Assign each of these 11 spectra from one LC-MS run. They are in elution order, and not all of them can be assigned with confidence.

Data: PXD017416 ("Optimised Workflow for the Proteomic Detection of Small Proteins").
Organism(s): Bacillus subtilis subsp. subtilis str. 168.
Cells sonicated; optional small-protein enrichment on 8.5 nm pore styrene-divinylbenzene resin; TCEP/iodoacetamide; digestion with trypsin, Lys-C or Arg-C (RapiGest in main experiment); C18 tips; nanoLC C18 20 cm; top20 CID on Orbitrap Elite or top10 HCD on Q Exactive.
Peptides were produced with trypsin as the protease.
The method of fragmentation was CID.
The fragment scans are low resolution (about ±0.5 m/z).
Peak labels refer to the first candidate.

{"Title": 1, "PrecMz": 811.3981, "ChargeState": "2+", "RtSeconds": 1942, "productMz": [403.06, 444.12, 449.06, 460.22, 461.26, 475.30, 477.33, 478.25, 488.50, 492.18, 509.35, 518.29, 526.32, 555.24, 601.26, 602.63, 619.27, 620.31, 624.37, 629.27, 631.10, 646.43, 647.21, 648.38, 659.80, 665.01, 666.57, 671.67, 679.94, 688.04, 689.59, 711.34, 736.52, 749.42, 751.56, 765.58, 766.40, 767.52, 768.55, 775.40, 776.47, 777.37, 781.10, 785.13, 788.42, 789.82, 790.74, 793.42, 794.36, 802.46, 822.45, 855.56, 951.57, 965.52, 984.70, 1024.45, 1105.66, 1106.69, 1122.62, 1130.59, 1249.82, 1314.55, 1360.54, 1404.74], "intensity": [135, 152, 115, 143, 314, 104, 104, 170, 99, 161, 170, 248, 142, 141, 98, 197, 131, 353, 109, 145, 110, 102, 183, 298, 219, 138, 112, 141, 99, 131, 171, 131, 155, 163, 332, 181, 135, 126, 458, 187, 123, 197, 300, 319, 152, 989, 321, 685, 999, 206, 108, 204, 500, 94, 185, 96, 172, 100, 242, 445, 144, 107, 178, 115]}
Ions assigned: 492.18 -> y4, 620.31 -> y6, 822.45 -> y8, 951.57 -> y9, 1122.62 -> y10, 711.34 -> y13 2+, 1130.59 -> b11, 475.30 -> y4-NH3, 1404.74 -> y13-NH3, 984.70 -> b9-H2O, 802.46 -> prec-H2O 2+
Leading candidate: VTEAVK[Carbamyl]ETTGASEEK, probability 60%; or [Carbamyl]-VTEAVKETTGASEEK, probability 20%; or none of these, probability 20%

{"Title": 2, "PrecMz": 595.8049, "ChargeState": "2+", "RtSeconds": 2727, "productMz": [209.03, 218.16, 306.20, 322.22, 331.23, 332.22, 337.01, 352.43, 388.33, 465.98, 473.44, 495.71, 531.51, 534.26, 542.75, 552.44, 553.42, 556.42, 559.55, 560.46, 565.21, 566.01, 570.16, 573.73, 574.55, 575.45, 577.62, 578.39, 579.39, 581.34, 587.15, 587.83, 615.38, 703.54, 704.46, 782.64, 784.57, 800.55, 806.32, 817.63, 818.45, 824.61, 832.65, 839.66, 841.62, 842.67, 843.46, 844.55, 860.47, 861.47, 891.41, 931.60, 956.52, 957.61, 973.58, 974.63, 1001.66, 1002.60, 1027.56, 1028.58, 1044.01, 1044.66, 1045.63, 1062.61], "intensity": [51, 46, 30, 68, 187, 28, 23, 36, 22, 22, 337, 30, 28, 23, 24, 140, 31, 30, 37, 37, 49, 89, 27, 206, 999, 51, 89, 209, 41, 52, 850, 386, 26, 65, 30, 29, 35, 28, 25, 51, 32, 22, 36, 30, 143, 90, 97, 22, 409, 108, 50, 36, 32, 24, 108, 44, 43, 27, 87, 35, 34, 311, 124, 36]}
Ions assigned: 703.54 -> y6, 832.65 -> y7, 473.44 -> y8 2+, 860.47 -> b7, 973.58 -> b8, 1044.66 -> b9, 843.46 -> b7-NH3, 956.52 -> b8-NH3, 1027.56 -> b9-NH3, 331.23 -> a3, 587.15 -> prec-H2O 2+, 704.46 -> y6 iso1, 844.55 -> b7-NH3 iso1, 861.47 -> b7 iso1, 957.61 -> b8-NH3 iso1, 974.63 -> b8 iso1, 1028.58 -> b9-NH3 iso1, 1045.63 -> b9 iso1
Leading candidate: [Carbamyl]-SDLERTDLAK, probability 75%; or none of these, probability 25%

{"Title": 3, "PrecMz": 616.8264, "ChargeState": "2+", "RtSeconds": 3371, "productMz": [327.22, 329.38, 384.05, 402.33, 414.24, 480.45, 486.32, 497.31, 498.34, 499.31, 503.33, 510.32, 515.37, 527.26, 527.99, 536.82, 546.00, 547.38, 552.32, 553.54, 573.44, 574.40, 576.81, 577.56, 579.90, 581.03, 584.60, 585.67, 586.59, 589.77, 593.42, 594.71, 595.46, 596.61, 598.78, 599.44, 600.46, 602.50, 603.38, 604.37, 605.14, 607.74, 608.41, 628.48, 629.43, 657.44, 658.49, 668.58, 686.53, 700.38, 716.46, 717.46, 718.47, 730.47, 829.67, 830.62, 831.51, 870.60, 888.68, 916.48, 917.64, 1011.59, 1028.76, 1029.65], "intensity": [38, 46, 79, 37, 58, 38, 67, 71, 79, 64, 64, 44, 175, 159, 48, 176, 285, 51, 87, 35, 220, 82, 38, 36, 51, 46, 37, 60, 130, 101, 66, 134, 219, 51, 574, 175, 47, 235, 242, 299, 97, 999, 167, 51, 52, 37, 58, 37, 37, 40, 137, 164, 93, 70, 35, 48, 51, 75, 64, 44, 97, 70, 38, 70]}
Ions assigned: 515.37 -> y5, 602.50 -> y6, 730.47 -> y7, 831.51 -> y8, 546.00 -> y11 2+, 402.33 -> b4, 503.33 -> b5, 916.48 -> b9, 1029.65 -> b10, 497.31 -> y5-H2O, 498.34 -> y5-NH3, 870.60 -> y9-H2O, 327.22 -> b3-H2O, 700.38 -> b7-H2O, 1011.59 -> b10-H2O, 603.38 -> a6, 607.74 -> prec-H2O 2+
Leading candidate: [Carbamyl]-VTTGTQSPTLGK, probability 90%
Mods: carbamylation on the N-terminus; Theoretical neutral mass: 1231.6408 Da

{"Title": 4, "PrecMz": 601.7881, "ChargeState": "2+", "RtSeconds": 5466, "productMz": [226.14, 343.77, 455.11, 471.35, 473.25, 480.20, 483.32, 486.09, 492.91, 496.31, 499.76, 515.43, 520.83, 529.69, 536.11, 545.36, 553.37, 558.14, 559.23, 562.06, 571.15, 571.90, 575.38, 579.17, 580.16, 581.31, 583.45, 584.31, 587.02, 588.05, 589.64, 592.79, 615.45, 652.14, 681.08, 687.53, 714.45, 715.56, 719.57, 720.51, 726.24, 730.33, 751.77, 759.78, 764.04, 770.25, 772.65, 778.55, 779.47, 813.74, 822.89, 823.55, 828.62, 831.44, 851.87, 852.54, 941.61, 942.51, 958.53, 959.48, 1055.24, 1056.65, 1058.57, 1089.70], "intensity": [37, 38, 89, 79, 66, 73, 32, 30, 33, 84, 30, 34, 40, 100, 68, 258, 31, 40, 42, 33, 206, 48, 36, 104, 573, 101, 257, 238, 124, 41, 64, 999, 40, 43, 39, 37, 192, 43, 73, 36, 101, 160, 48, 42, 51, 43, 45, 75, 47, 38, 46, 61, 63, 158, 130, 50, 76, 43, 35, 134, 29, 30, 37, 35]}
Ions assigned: 496.31 -> y4, 583.45 -> y5, 730.33 -> y6, 831.44 -> y7, 959.48 -> y8, 1058.57 -> y9, 529.69 -> y9 2+, 473.25 -> b4, 226.14 -> b2-H2O, 455.11 -> b4-H2O, 592.79 -> prec-H2O 2+
Leading candidate: [Carbamyl]-TVQTFSDSFK, probability 80%; or none of these, probability 20%

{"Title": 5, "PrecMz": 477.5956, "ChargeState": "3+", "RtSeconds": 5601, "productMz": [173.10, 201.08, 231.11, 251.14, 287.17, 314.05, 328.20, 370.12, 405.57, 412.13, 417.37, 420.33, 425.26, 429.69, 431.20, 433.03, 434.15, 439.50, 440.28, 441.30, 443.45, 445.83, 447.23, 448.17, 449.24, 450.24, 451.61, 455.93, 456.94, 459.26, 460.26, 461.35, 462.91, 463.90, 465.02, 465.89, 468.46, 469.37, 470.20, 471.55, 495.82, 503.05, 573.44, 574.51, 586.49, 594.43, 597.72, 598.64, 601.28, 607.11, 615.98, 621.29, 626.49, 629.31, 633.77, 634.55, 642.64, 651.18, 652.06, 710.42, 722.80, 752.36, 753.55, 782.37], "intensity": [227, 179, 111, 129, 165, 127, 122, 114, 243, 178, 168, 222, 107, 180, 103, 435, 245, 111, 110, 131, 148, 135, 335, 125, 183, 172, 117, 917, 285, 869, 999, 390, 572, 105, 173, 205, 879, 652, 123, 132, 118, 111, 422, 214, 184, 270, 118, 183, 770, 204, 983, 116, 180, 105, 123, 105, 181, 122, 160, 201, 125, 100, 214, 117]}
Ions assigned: 460.26 -> y4, 573.44 -> y5, 615.98 -> y10 2+, 201.08 -> b2, 429.69 -> b7 2+, 425.26 -> b4-H2O, 173.10 -> a2, 461.35 -> y4 iso1, 574.51 -> y5 iso1
Leading candidate: SLLEEDK[Carbamyl]IELAK, probability 85%; or none of these, probability 15%
Mods: carbamylation on K7; Theoretical neutral mass: 1429.7664 Da

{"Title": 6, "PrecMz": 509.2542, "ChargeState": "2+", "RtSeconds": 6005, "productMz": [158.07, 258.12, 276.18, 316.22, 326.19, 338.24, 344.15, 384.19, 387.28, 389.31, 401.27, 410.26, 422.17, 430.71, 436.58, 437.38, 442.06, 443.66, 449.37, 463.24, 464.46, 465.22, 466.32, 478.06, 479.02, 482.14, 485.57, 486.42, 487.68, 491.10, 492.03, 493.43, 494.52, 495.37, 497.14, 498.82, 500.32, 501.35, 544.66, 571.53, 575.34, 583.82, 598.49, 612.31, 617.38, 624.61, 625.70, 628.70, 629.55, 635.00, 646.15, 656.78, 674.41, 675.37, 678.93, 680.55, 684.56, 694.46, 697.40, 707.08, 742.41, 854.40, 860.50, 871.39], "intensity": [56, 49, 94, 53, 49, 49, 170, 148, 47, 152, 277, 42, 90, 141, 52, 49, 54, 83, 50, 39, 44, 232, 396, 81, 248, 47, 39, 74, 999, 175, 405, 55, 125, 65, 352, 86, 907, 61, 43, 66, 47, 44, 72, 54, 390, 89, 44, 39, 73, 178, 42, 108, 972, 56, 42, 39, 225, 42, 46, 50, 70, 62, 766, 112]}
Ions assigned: 276.18 -> y2, 389.31 -> y3, 617.38 -> y5, 674.41 -> y6, 860.50 -> y7, 430.71 -> y7 2+, 158.07 -> b1, 344.15 -> b2, 401.27 -> b3, 742.41 -> b6, 871.39 -> b7, 326.19 -> b2-H2O, 384.19 -> b3-NH3, 612.31 -> b5-NH3, 854.40 -> b7-NH3, 316.22 -> a2, 500.32 -> prec-H2O 2+, 675.37 -> y6 iso1
Leading candidate: [Carbamyl]-NWGLDIEK, probability 75%; or none of these, probability 25%

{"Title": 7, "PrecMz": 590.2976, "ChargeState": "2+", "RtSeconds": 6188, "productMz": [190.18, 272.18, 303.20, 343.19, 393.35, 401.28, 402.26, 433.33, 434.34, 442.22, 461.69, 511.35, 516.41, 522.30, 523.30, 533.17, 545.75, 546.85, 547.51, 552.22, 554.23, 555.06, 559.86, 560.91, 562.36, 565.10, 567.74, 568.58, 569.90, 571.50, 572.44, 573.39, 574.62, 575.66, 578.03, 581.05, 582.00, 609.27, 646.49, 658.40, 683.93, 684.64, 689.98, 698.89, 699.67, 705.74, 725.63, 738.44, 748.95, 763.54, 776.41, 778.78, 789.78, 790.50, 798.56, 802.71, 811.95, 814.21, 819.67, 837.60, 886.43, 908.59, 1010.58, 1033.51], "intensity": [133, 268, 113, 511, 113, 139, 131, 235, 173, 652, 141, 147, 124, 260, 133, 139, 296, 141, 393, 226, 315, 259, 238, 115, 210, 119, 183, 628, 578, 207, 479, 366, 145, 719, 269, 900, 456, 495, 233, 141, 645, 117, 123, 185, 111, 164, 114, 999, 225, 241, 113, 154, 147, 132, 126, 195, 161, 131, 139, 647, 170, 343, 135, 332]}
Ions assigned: 393.35 -> y3, 522.30 -> y4, 609.27 -> y5, 738.44 -> y6, 837.60 -> y7, 908.59 -> y8, 511.35 -> y9 2+, 272.18 -> b2, 343.19 -> b3, 442.22 -> b4, 658.40 -> b6, 886.43 -> b8, 1033.51 -> b9, 581.05 -> prec-H2O 2+
Leading candidate: [Carbamyl]-DIAVESEVFK, probability 85%; or none of these, probability 15%
Mods: carbamylation on the N-terminus; Theoretical neutral mass: 1178.5819 Da

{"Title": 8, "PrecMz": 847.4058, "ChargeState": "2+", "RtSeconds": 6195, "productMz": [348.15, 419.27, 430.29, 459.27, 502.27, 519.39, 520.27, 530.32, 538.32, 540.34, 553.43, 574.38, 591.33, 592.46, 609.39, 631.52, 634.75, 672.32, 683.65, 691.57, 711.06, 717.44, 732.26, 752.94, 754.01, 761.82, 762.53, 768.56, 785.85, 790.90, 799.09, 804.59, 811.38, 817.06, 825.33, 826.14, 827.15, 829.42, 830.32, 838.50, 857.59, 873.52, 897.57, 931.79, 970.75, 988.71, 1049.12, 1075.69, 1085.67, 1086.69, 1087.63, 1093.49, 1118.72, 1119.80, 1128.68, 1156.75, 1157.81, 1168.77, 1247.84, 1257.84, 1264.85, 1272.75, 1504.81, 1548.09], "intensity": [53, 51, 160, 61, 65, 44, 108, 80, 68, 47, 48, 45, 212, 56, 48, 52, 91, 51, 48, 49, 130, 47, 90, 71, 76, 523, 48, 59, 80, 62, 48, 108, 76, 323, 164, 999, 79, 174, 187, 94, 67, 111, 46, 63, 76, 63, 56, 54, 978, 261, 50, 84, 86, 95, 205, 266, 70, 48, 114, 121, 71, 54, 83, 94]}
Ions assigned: 631.52 -> y5, 873.52 -> y7, 988.71 -> y8, 1085.67 -> y9, 1156.75 -> y10, 1257.84 -> y11, 711.06 -> y12 2+, 761.82 -> y13 2+, 538.32 -> b4, 609.39 -> b5, 970.75 -> y8-H2O, 1504.81 -> y13-NH3, 419.27 -> b3-H2O, 520.27 -> b4-H2O, 591.33 -> b5-H2O, 838.50 -> prec-H2O 2+, 592.46 -> b5-H2O iso1, 1086.69 -> y9 iso1, 1157.81 -> y10 iso1
Leading candidate: [Carbamyl]-ETYTAPDEIAHYIK, probability 75%; or none of these, probability 25%

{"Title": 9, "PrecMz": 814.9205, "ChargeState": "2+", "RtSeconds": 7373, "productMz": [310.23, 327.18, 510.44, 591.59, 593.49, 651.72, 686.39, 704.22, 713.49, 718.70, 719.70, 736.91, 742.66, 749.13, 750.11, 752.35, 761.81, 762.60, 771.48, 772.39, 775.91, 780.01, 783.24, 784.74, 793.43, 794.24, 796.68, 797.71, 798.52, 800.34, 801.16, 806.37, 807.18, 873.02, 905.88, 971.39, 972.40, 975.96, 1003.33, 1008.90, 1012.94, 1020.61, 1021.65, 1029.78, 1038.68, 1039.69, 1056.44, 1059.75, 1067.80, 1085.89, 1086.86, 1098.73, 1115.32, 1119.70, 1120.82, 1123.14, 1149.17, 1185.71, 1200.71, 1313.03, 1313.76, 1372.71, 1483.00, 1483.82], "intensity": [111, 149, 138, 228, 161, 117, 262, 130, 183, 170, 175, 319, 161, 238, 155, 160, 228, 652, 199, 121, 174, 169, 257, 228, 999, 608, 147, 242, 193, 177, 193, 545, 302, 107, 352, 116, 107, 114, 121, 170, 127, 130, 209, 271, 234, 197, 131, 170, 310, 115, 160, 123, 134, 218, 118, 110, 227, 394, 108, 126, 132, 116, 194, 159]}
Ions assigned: 510.44 -> y4, 1038.68 -> y9, 1185.71 -> y10, 593.49 -> y10 2+, 736.91 -> y13 2+, 591.59 -> b5, 1020.61 -> b9, 1119.70 -> b10, 1483.00 -> b13, 1021.65 -> y9-NH3, 327.18 -> b3-H2O, 806.37 -> prec-H2O 2+, 1039.69 -> y9 iso1, 1120.82 -> b10 iso1, 1483.82 -> b13 iso1
Leading candidate: [Carbamyl]-ITSVFSERGVSFEK, probability 85%; or none of these, probability 15%
Mods: carbamylation on the N-terminus; Theoretical neutral mass: 1627.8206 Da

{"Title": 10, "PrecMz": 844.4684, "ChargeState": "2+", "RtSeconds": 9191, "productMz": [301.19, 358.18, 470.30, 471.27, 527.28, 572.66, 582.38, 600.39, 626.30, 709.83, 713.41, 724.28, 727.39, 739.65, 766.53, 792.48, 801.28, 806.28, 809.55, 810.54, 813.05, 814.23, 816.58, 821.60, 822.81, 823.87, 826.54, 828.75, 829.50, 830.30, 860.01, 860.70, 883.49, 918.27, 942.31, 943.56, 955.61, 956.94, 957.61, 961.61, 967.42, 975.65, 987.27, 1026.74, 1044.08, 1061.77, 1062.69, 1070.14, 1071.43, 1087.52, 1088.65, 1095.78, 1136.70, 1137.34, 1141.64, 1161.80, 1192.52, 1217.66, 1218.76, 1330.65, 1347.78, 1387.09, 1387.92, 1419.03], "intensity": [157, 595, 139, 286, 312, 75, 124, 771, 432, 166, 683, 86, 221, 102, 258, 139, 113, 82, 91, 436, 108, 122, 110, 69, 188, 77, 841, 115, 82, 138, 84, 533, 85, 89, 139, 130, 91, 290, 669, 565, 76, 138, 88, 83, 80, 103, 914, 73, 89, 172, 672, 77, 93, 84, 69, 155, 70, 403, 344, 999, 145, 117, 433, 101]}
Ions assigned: 301.19 -> y3, 358.18 -> y4, 471.27 -> y5, 600.39 -> y6, 713.41 -> y7, 860.70 -> y8, 961.61 -> y9, 1062.69 -> y10, 1161.80 -> y11, 1347.78 -> y13, 709.83 -> y14 2+, 766.53 -> y15 2+, 470.30 -> b4, 527.28 -> b5, 626.30 -> b6, 727.39 -> b7, 975.65 -> b9, 1088.65 -> b10, 1217.66 -> b11, 1330.65 -> b12, 1387.92 -> b13, 582.38 -> y6-H2O, 810.54 -> b8-H2O, 957.61 -> b9-H2O
Leading candidate: [Carbamyl]-LIAEGVTTFIEIGPGK, probability 90%
Mods: carbamylation on the N-terminus; Theoretical neutral mass: 1686.9192 Da

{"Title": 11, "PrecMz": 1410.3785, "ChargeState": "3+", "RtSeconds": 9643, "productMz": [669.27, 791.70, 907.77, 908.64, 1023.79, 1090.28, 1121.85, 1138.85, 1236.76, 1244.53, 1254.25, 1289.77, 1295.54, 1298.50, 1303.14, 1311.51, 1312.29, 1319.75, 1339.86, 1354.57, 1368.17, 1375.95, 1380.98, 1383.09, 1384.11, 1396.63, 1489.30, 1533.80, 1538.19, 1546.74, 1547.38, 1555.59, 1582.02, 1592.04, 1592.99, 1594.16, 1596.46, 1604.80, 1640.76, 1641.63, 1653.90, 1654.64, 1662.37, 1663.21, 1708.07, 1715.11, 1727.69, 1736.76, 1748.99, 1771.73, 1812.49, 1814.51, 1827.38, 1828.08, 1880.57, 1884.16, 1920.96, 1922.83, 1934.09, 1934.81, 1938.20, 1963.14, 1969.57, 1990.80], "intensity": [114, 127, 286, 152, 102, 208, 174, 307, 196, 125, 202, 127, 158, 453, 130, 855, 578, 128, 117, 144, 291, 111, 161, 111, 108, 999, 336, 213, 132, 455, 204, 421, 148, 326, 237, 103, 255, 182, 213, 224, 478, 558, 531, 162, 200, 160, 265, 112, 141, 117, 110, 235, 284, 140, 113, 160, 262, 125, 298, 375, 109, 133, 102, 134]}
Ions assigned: nothing assigned
Leading candidate: no reliable match